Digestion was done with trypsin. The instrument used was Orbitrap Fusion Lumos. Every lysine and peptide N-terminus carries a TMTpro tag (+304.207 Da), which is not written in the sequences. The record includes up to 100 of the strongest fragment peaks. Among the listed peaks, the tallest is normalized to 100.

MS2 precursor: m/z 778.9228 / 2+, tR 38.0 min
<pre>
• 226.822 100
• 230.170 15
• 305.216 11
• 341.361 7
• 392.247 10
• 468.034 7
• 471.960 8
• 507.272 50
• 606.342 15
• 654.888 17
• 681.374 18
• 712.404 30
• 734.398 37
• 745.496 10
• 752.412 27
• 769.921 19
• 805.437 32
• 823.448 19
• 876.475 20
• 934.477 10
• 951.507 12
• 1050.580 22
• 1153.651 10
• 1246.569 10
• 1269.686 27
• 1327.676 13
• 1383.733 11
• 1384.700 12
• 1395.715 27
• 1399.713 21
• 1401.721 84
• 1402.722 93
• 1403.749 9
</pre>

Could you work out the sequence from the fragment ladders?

At charge 2+, a precursor m/z of 778.9228 gives a neutral mass of 1555.831 Da.

y ions in order from the C-terminus, measured from water plus a proton (19.018):
y 681.374: +662.356 = a gap of unknown composition
y 752.412: +71.038 = A
y 823.448: +71.036 = A
y 951.507: +128.059 = Q
y 1050.580: +99.073 = V
The last y ion falls 506.26 short of MH+, which corresponds to tentatively D + S, after taking off the terminal +304.21, order unknown

b ions read from the N-terminal end; the starting point is a proton (1.007):
b1 392.247: +391.240 = S with the terminal +304.21
b2 507.272: +115.025 = D
b3 606.342: +99.070 = V
b4 734.398: +128.056 = Q
b5 805.437: +71.039 = A
b6 876.475: +71.038 = A
Delta (MH+ - H2O - last b): 662.35 = a gap of unknown composition

What the steps support is SDVQAA[662.356]; they leave the rest open.

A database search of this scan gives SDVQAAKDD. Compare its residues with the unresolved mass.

K[TMTpro]DD weighs 662.356, for the gap of 662.356.
Total: 1555.834 Da calculated, 1555.831 Da from the precursor.

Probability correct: 99%
Annotation: {"tag ion": 305.216, "b1": 392.247, "b2": 507.272, "b3": 606.342, "b7²⁺": 654.888, "y3": 681.374, "b8²⁺": 712.404, "b4": 734.398, "y4": 752.412, "prec-H2O²⁺": 769.921, "b5": 805.437, "y5": 823.448, "b6": 876.475, "y6-NH3": 934.477, "y6": 951.507, "y7": 1050.580}